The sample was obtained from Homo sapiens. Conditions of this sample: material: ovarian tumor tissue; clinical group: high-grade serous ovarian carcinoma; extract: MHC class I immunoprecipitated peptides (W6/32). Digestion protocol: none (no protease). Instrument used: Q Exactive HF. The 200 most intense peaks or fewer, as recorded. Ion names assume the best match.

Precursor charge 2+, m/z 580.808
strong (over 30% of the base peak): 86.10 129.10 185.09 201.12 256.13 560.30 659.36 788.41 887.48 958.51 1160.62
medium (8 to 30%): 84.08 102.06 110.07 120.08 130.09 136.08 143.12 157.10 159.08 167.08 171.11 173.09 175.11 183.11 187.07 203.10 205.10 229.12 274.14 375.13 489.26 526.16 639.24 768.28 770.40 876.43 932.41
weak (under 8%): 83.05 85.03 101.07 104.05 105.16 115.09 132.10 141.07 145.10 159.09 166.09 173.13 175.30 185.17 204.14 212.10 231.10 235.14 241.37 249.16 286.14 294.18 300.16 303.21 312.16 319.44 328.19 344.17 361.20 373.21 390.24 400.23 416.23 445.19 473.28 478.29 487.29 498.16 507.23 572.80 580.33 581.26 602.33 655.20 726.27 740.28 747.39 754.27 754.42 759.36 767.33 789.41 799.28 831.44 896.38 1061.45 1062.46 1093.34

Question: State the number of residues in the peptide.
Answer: 10 residues in total.

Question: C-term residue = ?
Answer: W = tryptophan.

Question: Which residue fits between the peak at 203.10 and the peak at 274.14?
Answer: gap=71.04; residue=alanine (A); residue mass=71.04

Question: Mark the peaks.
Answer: 205.10 is y1 +W, 361.20 is y2 +R, 489.26 is y3 +Q, 560.30 is y4 +A, 659.36 is y5 +V, 788.41 is y6 +E, 887.48 is y7 +V, 958.51 is y8 +A, 203.10 is b2 +TT, 274.14 is b3 +A, 373.21 is b4 +V, 344.17 is y2-NH3, 770.40 is y6-H2O, 185.09 is b2-H2O, 256.13 is b3-H2O, 175.11 is a2, 1160.62 is parent, 143.12 is internal AV-CO, 145.10 is internal TA-CO, 171.11 is internal AV, 173.09 is internal TA, 201.12 is internal VE-CO, 229.12 is internal VE, 300.16 is internal AVE, 328.19 is internal VEV, 101.07 is immonium Q, 102.06 is immonium E, 159.09 is immonium W, 789.41 is y6+i

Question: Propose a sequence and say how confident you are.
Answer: TTAVEVAQRW
Match probability: 99%

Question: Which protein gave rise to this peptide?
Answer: SH3 domain-binding protein 4 (SH3BP4, Q9P0V3), residues 848 to 857.

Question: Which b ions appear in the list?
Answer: b2, b3 and b4.

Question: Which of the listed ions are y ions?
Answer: y1, y2, y3, y4, y5, y6, y7 and y8.